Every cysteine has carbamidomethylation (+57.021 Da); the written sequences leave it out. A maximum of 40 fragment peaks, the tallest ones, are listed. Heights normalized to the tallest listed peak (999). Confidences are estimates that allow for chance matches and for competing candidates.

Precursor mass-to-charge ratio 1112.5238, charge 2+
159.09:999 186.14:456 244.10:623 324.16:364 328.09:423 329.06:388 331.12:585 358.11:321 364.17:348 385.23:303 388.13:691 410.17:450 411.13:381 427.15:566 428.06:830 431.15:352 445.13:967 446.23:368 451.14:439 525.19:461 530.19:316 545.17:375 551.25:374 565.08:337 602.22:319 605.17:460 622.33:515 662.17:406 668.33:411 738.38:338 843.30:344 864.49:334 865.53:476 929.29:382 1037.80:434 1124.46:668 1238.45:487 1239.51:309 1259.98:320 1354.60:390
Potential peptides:
  NSWGIVDVDDCVNGAQYLAK, 90%
Modifications: only the fixed ones | Molecular formula: C96H146N26O33S | Intensity explained: 34% | Cleavages seen: 6 of 19 | Measured neutral mass: 2223.033 Da
What each peak is: 159.09: immonium W; 331.12: y(3); 388.13: b(3); 427.15: b(4)-H2O; 445.13: b(4); 446.23: b(4)+i; 530.19: a(5); 622.33: y(5); 864.49: y(8); 1238.45: y(11); 1239.51: y(11)+i

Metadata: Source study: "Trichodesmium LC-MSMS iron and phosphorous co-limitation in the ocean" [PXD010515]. This sample is of Trichodesmium erythraeum IMS101 origin. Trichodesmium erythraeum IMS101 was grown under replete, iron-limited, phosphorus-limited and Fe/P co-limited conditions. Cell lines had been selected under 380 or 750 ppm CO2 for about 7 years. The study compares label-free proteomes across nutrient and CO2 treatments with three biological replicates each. Sample details: strain: IMS101. Proteins were subjected to digestion with trypsin. Acquired on Orbitrap Fusion. Expect fragment mass errors of up to 0.5 m/z.